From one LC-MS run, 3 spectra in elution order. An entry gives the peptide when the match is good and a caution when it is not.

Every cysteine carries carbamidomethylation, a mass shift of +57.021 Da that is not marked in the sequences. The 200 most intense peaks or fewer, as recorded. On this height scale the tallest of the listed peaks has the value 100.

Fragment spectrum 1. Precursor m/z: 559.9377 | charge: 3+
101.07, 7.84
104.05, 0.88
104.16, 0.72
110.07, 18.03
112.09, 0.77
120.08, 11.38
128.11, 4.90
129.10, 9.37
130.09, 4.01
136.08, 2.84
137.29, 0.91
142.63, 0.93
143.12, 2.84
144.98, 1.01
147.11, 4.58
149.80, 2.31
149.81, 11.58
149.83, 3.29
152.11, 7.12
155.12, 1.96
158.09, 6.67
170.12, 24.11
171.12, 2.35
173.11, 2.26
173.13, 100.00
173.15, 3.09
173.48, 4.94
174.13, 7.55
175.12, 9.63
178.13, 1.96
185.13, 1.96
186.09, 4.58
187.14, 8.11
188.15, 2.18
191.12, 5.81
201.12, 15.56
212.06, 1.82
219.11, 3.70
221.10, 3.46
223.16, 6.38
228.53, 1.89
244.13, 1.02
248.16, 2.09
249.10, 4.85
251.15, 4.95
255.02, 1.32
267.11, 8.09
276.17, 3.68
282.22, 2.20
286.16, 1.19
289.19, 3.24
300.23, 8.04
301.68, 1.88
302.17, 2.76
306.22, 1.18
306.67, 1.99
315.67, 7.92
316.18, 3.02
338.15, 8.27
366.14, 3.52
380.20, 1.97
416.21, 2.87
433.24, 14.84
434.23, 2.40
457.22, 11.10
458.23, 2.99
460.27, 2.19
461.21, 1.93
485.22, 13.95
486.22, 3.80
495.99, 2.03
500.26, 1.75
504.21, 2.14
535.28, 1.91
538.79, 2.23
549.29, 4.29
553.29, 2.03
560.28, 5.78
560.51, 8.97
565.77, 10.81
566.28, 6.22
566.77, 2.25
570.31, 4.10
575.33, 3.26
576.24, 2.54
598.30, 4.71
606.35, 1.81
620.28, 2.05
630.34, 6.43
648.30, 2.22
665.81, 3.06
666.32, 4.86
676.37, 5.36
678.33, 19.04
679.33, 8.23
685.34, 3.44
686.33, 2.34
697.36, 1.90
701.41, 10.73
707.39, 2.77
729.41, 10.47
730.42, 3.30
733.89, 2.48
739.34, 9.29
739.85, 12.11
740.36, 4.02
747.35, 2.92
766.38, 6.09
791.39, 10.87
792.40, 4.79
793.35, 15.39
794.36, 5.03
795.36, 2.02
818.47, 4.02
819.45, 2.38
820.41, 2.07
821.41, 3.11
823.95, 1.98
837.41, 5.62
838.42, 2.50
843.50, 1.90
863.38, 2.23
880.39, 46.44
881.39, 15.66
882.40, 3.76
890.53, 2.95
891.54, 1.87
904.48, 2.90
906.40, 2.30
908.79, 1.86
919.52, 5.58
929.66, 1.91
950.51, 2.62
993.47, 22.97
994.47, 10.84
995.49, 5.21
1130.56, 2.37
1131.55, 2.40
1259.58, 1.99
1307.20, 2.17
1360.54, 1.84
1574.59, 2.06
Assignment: TVFAEHISDECK(hib)R
P(correct): 0.90
Alternative assignments: none in contention
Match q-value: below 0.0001 | Species: Mus musculus | Residues whose order the peaks leave open: T1-V2, C11-K12
Marked peaks: 110.07 [H immonium]; 112.09 [R-NH3 immonium]; 120.08 [F immonium]; 158.09 [y1-NH3+]; 173.13 [a2+]; 174.13 [a2+ isotope]; 175.12 [y1+]; 191.12 [int FA-CO]; 201.12 [b2+]; 219.11 [int FA]; 223.16 [int HI-CO]; 249.10 [int EH-H2O]; 251.15 [int HI]; 267.11 [int EH]; 338.15 [int AEH]; 380.20 [int EHI]; 485.22 [int FAEH]; 486.22 [int FAEH isotope]; 504.21 [int ECK(hib)]; 549.29 [y3+]; 565.77 [y8++]; 566.28 [y8++ isotope]; 665.81 [y10++]; 678.33 [y4+]; 679.33 [y4+ isotope]; 685.34 [b6+]; 739.34 [y11++]; 739.85 [y11++ isotope]; 793.35 [y5+]; 794.36 [y5+ isotope]; 880.39 [y6+]; 881.39 [y6+ isotope]; 993.47 [y7+]; 994.47 [y7+ isotope]; 1259.58 [y9+]

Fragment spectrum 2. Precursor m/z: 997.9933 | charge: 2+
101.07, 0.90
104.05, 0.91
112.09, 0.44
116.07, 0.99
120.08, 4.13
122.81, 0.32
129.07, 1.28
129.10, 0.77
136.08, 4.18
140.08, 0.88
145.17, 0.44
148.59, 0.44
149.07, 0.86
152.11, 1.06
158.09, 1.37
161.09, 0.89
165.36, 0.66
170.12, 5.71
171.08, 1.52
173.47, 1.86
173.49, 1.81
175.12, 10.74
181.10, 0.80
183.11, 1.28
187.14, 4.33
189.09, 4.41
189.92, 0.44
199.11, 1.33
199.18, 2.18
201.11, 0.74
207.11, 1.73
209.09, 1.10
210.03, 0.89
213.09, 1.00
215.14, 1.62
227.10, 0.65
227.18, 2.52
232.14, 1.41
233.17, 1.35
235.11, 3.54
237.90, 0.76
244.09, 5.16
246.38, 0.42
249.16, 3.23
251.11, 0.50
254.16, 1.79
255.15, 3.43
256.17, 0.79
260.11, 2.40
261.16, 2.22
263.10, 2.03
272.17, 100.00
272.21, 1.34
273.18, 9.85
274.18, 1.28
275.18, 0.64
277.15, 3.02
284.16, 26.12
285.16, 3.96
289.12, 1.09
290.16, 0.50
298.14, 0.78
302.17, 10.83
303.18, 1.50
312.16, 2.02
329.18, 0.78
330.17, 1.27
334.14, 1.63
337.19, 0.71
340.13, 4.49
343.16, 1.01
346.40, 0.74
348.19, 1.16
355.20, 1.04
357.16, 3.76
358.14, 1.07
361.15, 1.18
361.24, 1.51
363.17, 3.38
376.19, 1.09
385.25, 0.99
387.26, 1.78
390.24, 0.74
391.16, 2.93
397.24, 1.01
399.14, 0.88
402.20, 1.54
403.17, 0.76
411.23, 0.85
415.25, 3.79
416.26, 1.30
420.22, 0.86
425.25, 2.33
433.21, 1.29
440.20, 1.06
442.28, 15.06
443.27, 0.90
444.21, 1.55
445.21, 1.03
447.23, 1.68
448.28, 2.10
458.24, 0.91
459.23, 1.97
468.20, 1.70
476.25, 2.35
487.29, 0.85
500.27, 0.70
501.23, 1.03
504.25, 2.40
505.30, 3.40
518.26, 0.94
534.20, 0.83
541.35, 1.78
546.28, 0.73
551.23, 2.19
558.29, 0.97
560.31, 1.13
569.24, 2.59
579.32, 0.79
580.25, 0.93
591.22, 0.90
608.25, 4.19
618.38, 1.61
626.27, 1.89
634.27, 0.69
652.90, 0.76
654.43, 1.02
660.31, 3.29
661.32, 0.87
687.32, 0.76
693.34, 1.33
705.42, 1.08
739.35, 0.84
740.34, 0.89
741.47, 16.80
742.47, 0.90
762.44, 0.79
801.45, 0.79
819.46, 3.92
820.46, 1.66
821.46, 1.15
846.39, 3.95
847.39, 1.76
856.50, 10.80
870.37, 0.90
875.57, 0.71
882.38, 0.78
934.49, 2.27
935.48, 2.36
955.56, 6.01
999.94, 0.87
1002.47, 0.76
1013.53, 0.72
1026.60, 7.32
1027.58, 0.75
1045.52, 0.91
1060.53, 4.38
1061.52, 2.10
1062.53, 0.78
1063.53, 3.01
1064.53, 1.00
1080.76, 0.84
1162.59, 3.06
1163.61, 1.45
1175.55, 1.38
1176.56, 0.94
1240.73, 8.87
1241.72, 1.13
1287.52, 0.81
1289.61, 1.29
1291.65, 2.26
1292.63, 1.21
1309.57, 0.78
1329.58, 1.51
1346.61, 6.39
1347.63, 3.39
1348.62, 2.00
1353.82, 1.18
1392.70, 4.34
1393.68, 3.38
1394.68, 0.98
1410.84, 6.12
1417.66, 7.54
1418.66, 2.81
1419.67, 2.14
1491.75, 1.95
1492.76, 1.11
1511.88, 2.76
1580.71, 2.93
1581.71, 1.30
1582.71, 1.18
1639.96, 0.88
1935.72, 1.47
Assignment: STILYAGNDK(hib)WCLDPR
P(correct): 0.90
Alternative assignments: none in contention
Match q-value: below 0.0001 | Species: Mus musculus | Residues whose order the peaks leave open: S1-T2, C12-D14
Marked peaks: 101.07 [int AG-CO]; 112.09 [R-NH3 immonium]; 129.07 [int AG]; 136.08 [Y immonium]; 158.09 [y1-NH3+]; 161.09 [a2+]; 171.08 [b2-H2O+]; 175.12 [y1+]; 187.14 [int TI-CO]; 189.09 [b2+]; 199.18 [int IL-CO]; 207.11 [int YA-CO]; 213.09 [int DP]; 215.14 [int TI]; 227.18 [int IL]; 235.11 [int YA]; 249.16 [int LY-CO]; 254.16 [y2-H2O+]; 255.15 [y2-NH3+]; 272.17 [y2+]; 273.18 [y2+ isotope]; 274.18 [y2+ 2nd isotope]; 277.15 [int LY]; 284.16 [b3-H2O+]; 285.16 [b3-H2O+ isotope]; 302.17 [b3+]; 303.18 [b3+ isotope]; 330.17 [int DK(hib)]; 348.19 [int LYA]; 387.26 [a4+]; 390.24 [int ILY]; 397.24 [b4-H2O+]; 415.25 [b4+]; 416.26 [b4+ isotope]; 444.21 [int NDK(hib)]; 501.23 [int GNDK(hib)]; 560.31 [b5-H2O+]; 660.31 [y5+]; 739.35 [b12-H2O++]; 846.39 [y6+]; 847.39 [y6+ isotope]; 1060.53 [y7+]; 1061.52 [y7+ isotope]; 1062.53 [y7+ 2nd isotope]; 1175.55 [y8+]; 1176.56 [y8+ isotope]; 1289.61 [y9+]; 1329.58 [y10-NH3+]; 1346.61 [y10+]; 1347.63 [y10+ isotope]; 1417.66 [y11+]; 1418.66 [y11+ isotope]; 1419.67 [y11+ 2nd isotope]; 1580.71 [y12+]; 1581.71 [y12+ isotope]; 1582.71 [y12+ 2nd isotope]

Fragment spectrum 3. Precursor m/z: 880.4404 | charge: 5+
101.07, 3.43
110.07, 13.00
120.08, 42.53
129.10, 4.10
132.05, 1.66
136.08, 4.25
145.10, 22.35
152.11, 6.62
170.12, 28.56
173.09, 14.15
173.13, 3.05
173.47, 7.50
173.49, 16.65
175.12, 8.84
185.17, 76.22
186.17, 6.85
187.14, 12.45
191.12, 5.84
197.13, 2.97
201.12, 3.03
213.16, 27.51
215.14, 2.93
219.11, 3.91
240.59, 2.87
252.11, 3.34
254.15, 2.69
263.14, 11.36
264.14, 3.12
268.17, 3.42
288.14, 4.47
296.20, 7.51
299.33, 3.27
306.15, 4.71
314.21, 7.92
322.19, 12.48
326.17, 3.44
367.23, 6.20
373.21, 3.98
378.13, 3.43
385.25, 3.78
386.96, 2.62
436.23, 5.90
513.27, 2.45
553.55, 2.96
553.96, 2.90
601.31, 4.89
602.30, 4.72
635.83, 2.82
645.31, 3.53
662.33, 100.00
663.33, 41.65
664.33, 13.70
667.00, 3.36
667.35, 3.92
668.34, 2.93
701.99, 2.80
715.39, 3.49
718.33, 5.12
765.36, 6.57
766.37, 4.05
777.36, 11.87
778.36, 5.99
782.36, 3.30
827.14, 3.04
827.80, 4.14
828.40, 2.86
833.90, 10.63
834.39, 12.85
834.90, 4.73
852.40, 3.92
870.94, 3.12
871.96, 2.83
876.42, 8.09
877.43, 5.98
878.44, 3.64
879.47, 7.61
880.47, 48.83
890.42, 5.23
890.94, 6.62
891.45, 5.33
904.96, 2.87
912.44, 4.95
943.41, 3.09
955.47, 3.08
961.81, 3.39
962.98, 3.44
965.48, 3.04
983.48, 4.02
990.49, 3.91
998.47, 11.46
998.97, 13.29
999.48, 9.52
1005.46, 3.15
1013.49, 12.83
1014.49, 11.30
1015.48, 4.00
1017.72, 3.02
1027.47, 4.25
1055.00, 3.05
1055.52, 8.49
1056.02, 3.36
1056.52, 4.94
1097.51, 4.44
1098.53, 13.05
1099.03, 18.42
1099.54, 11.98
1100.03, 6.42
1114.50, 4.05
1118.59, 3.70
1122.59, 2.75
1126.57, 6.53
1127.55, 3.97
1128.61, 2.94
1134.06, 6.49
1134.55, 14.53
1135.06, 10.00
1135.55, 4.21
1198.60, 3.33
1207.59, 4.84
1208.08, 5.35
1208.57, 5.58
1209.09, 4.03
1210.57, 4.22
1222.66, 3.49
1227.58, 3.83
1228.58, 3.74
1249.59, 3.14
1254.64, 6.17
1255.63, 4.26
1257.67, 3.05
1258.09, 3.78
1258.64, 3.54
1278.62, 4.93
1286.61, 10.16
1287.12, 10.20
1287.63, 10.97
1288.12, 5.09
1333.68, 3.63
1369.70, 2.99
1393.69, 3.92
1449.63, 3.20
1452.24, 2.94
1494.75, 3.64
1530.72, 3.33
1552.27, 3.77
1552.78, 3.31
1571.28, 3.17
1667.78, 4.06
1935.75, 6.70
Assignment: VITAFN(deam)DGLNHLDSLK(hib)GTFASLSELHCDKLHVDPENFR at M+1
P(correct): 0.40
Alternative assignments: VITAFNDGLN(deam)HLDSLK(hib)GTFASLSELHCDKLHVDPENFR at M+1 [0.40]; VITAFNDGLNHLDSLK(hib)GTFASLSELHCDKLHVDPENFR at M+2 [0.10]
Marked peaks under the best match: 110.07 [H immonium]; 120.08 [F immonium]; 145.10 [int TA-CO]; 173.09 [int TA]; 173.13 [int SL-CO]; 175.12 [y1+]; 185.17 [a2+]; 186.17 [a2+ isotope]; 187.14 [int IT-CO]; 191.12 [int AF-CO]; 197.13 [int IT-H2O]; 201.12 [int SL]; 213.16 [b2+]; 215.14 [int IT]; 219.11 [int AF]; 252.11 [int NH]; 288.14 [int GTF-H2O]; 296.20 [b3-H2O+]; 306.15 [int GTF]; 314.21 [b3+]; 322.19 [y2+]; 367.23 [b4-H2O+]; 373.21 [int K(hib)GT]; 385.25 [b4+]; 436.23 [y3+]; 645.31 [y5-NH3+]; 662.33 [y5+]; 663.33 [y5+ isotope]; 664.33 [y5+ 2nd isotope]; 765.36 [y12++]; 777.36 [y6+]; 778.36 [y6+ isotope]; 833.90 [y13++]; 834.39 [y13++ isotope]; 876.42 [y7+]; 877.43 [y7+ isotope]; 878.44 [y7+ 2nd isotope]; 890.42 [y14++]; 904.96 [b16-NH3++]; 998.47 [y16++]; 998.97 [y16++ isotope]; 1013.49 [y8+]; 1014.49 [y8+ isotope]; 1055.00 [y17++]; 1098.53 [y18++]; 1099.03 [y18++ isotope]; 1099.54 [y18++ 2nd isotope]; 1100.03 [y18++ 3rd isotope]; 1126.57 [y9+]; 1134.06 [y19++]; 1198.60 [y20-H2O++]; 1207.59 [y20++]; 1249.59 [y21-NH3++]; 1254.64 [y10+]; 1258.09 [y21++]; 1286.61 [y22++]; 1287.12 [y22++ isotope]; 1287.63 [y22++ 2nd isotope]; 1288.12 [y22++ 3rd isotope]; 1369.70 [y11+]; 1393.69 [y23++]

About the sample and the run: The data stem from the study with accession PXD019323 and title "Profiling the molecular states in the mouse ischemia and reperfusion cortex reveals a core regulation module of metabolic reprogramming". The sample material stems from Mus musculus. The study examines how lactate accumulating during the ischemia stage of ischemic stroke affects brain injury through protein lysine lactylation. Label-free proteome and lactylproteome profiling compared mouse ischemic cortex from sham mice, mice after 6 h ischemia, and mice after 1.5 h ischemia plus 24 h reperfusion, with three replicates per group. The digest was prepared with trypsin. For these measurements the instrument was Q Exactive Plus and fragmentation was done by HCD.